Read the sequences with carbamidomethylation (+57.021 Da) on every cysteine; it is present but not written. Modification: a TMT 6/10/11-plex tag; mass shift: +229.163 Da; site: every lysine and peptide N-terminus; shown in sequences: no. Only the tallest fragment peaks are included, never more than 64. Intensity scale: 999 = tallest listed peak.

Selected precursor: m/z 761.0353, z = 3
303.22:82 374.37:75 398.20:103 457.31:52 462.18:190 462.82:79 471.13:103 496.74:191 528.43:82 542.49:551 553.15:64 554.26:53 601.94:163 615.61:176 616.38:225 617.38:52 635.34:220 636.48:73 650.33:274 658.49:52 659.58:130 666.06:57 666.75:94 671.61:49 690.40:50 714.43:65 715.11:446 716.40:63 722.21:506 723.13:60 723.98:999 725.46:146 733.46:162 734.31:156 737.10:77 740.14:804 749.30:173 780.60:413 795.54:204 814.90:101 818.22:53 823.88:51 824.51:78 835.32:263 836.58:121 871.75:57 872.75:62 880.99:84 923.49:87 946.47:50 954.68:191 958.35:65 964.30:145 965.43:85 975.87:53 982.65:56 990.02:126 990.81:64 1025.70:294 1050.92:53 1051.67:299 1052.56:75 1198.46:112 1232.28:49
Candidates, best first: {"VSHLEQCFSELSNM(+15.99)AAGR": "99%"}
Modified residues: oxidation on M14; Formula: C92[13C]4H154N27[15N]O32S2; Calculated mass: 2280.0830 Da; Share of listed intensity explained: 62%; Backbone bonds with an ion: 13 of 17; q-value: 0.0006; Organism: Mus musculus; Measured neutral mass: 2280.084 Da; Order not fixed by the main ion series: V1-H3, L4-E5, G17-R18
Fragment annotation:
y3 303.22
y4 374.37
b2-H2O or b5++ 398.20
b6++ 462.18
b7++ 542.49
b3 553.15
y6 635.34
y6 M+1 636.48
b9-H2O++ 650.33
b9++ 659.58
b10-H2O++ 715.11
y7 722.21
y7 M+1 723.13
b10++ 723.98
b11++ 780.60
b5 795.54
b12-H2O++ 814.90
b12++ 823.88
y8 835.32
b13++ 880.99
b6 923.49
b14++ 954.68
y9 964.30
y9 M+1 965.43
b15++ 990.02
b16++ 1025.70
y10 1051.67
y10 M+1 1052.56
y11 1198.46

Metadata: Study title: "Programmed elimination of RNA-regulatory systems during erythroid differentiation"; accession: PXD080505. Species in the dataset: Homo sapiens and Mus musculus. Experimental condition: material: sorted blood reticulocytes; method: TMT multiplexed, SPS-MS3 with FAIMS; fraction: BPRP fraction 12. The peptides come from proteins digested with trypsin. The technique used to fragment the peptides was CID. Fragments were measured at unit resolution, so match them within 0.5 m/z.